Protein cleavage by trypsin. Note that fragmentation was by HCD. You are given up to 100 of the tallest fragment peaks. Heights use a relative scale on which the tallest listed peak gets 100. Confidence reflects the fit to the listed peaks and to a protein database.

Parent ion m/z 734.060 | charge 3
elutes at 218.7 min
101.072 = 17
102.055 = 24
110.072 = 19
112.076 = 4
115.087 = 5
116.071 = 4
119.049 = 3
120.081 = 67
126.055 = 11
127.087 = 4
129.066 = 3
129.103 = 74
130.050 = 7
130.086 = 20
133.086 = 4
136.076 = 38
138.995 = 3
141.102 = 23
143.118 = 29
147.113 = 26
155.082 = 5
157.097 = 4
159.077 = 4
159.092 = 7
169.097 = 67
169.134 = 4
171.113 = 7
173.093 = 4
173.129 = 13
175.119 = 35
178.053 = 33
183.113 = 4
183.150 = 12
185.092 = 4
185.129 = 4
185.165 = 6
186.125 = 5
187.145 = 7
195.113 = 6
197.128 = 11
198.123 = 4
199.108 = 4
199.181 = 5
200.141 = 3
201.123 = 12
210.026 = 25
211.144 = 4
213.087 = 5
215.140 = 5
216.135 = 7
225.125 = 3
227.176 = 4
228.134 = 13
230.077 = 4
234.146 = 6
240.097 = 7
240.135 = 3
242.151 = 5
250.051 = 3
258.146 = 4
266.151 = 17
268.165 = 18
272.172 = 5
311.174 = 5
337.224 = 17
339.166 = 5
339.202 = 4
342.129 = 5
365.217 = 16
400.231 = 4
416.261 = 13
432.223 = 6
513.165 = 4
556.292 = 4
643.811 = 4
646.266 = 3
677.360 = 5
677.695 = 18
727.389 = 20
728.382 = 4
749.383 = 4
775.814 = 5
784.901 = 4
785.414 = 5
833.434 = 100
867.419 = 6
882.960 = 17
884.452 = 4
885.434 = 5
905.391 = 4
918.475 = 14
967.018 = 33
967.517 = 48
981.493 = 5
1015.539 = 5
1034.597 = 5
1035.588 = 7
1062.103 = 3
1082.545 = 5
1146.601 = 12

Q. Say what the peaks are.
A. 175.119 y1 +R, 884.452 y6, 727.389 y11²⁺, 784.901 y12²⁺ +D, 833.434 y13²⁺ +P, 882.960 y14²⁺ +V, 918.475 y15²⁺ +A, 967.018 y16²⁺ +P, 1015.539 y17²⁺ +P, 677.360 y17³⁺, 171.113 b2 +GL, 268.165 b3 +P, 365.217 b4 +P, 556.292 y4-H2O, 867.419 y6-NH3, 143.118 a2, 337.224 a4, 728.382 precursor-NH3³⁺, 266.151 PPA internal, 342.129 PDE internal, 102.055 imm(E), 120.081 imm(F), 136.076 imm(Y), 967.517 y16²⁺+i

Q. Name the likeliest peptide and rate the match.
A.
- GLPPAVPDELLTLYFENRR [secure]